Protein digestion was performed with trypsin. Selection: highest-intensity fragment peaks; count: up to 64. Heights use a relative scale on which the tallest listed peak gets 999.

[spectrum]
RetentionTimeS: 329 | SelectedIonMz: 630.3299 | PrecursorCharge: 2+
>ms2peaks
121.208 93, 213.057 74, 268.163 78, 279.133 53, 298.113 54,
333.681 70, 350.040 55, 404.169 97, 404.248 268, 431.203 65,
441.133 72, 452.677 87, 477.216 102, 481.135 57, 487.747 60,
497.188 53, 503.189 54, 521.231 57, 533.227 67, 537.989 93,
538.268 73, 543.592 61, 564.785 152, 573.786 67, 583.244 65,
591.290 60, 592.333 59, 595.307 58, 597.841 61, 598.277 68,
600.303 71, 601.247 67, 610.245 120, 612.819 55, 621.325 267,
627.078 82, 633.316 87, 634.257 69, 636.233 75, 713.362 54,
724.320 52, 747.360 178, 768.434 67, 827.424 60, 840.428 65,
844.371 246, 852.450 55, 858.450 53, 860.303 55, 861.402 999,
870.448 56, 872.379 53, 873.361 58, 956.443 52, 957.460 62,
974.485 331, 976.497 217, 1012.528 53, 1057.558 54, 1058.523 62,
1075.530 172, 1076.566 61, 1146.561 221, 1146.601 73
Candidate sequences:
1. IATINNNDGISK 0.99
Molecular formula: C52H90N16O20; Bond coverage: 7 of 11; Source protein: AP2 domain transcription factor, putative (PBANKA_0521700, A0A509AF70); Taxon: Plasmodium berghei; Order taken from the database: N7-D8, G9-K12
Ions assigned: 861.402 y8+ | 974.485 y9+ | 404.248 y4+ | 621.325 precursor-H2O++ | 844.371 y8-NH3+ | 1146.561 y11+ | 747.360 y7+ | 1075.530 y10+ | 564.785 y11-H2O++ | 633.316 y6+ | 268.163 b3-H2O+ | 538.268 y10++ | 573.786 y11++ | 431.203 y8++ | 957.460 y9-NH3+ | 487.747 y9++